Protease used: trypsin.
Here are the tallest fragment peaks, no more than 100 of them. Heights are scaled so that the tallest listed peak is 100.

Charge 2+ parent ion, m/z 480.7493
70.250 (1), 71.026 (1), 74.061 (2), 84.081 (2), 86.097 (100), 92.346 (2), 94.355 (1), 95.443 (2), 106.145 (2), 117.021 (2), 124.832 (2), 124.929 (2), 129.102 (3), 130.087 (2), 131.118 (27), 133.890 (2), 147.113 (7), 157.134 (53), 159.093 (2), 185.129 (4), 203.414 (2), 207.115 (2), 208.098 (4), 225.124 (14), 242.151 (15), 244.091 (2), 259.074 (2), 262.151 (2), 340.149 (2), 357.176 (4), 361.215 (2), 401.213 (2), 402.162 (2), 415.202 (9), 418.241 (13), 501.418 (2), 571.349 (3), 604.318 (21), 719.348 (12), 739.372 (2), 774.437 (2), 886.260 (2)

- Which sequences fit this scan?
  LQDWGVSR, confident

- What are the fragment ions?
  {"immonium L/I": 86.097, "y5": 604.318, "b2": 242.151, "b2-NH3": 225.124, "y4": 418.241, "y6": 719.348, "y7-H2O++": 415.202, "b3": 357.176, "y3": 361.215, "y2": 262.151, "int(QD)": 244.091, "b3-NH3": 340.149, "y4-NH3": 401.213, "immonium W": 159.093}

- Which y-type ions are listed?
  y2, y3, y4, y5 and y6.